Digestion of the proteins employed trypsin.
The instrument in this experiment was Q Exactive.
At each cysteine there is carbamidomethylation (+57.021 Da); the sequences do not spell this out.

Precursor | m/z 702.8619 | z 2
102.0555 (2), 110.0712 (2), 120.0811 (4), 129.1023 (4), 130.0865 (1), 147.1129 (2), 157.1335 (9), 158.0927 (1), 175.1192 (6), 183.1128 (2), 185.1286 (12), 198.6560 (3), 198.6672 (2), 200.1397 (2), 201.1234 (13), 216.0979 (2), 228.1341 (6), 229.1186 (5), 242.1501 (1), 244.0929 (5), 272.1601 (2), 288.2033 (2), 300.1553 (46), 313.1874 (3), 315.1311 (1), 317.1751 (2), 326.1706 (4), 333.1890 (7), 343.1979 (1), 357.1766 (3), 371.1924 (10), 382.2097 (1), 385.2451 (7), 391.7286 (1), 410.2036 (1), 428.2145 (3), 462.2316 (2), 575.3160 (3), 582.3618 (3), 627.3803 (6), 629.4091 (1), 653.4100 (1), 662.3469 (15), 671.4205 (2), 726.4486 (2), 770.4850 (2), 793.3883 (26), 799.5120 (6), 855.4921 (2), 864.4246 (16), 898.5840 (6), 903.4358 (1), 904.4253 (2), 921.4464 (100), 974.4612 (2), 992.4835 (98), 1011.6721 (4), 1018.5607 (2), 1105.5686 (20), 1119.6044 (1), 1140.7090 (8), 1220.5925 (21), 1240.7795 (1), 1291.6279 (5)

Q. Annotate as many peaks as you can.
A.
| m/z | ion |
|---|---|
| 175.1192 | y1 +R |
| 333.1890 | y3 +SA |
| 462.2316 | y4 +E |
| 575.3160 | y5 +L |
| 662.3469 | y6 +S |
| 793.3883 | y7 +M |
| 864.4246 | y8 +A |
| 921.4464 | y9 +G |
| 992.4835 | y10 +A |
| 1105.5686 | y11 +I |
| 1220.5925 | y12 +D |
| 1291.6279 | y13 +A |
| 185.1286 | b2 +IA |
| 300.1553 | b3 +D |
| 158.0927 | y1-NH3 |
| 903.4358 | y9-H2O |
| 904.4253 | y9-NH3 |
| 157.1335 | a2 |
| 272.1601 | a3 |
| 183.1128 | internal-SL-H2O |
| 201.1234 | internal-SL |
| 229.1186 | internal-DI |
| 242.1501 | internal-IAG |
| 313.1874 | internal-IAGA |
| 357.1766 | internal-DIAG |
| 371.1924 | internal-ADIA |
| 102.0555 | imm(E) |

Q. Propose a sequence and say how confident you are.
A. IADIAGAMSLESAR - 99%